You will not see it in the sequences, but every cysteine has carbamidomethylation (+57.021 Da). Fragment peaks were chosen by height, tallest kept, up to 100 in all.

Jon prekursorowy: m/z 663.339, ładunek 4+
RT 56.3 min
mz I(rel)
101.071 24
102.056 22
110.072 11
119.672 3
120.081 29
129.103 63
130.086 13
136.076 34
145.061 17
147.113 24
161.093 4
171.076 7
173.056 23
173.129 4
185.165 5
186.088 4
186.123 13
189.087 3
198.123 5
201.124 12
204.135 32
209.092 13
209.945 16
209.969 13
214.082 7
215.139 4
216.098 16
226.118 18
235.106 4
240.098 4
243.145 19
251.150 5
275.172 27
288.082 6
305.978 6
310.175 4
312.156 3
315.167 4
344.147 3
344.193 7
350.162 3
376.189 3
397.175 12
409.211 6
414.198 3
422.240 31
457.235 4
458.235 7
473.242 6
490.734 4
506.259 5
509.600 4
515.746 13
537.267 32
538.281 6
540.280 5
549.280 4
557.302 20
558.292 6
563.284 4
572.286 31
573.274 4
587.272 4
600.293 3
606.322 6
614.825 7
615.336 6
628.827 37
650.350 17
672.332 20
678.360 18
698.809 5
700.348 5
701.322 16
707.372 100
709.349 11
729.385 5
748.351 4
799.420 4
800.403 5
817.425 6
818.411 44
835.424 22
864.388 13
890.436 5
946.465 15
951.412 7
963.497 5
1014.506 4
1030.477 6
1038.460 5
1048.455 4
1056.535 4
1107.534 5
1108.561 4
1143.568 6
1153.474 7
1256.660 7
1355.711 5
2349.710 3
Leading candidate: NKTNVN[Deamidated]KDDILVTSGSQQGLDFAGK
Match confidence: 0.95
Modifications: deamidation on N6
Explained intensity: 68%
Cleavages seen: 19 of 24
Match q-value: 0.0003
Protein match: Aminotransferase (CD630_36640, Q181R8)
Position in protein: 86-110
Protein's organism: Clostridioides difficile
Residues the ladder does not order: N1-K2, K7-D9, T13-S14, G15-S16
Assignments:
707.372 → y7+
129.103 → y1-H2O+
818.411 → y8-NH3+
628.827 → b11++
537.267 → y5+
204.135 → y2+
422.240 → y4+
572.286 → b10++
120.081 → imm. F
275.172 → y3+
101.071 → imm. Q
147.113 → y1+
835.424 → y8+
557.302 → b5+
672.332 → b6+
243.145 → b2+
226.118 → b2-NH3+
678.360 → b12++
145.061 → internal SG
650.350 → y6+
216.098 → internal TN
946.465 → y9-NH3+
515.746 → b9++
186.123 → y2-H2O+
130.086 → y1-NH3+
201.124 → internal VT
1256.660 → b11+
344.193 → b3+
458.235 → b4+
171.076 → internal TS-H2O
817.425 → y8-H2O+
1030.477 → b9+
473.242 → y9-H2O++
409.211 → y8-H2O++
1143.568 → b10+
540.280 → b5-NH3+
963.497 → y9+
1107.534 → y11+
1355.711 → b12+
173.129 → internal VT-CO
186.088 → internal QG
161.093 → internal TS-CO
315.167 → internal TNV
563.284 → b16+++
414.198 → internal QGLD
189.087 → internal TS
344.147 → internal DDI
376.189 → internal LDF

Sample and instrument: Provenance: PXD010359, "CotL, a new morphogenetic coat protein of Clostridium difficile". The sample was taken from Clostridioides difficile 630. The sample: strain: 630; material: spores; extract: total spore proteins, urea 8 M. The proteins underwent trypsin digestion. Instrument and fragmentation method: Q Exactive HF, HCD.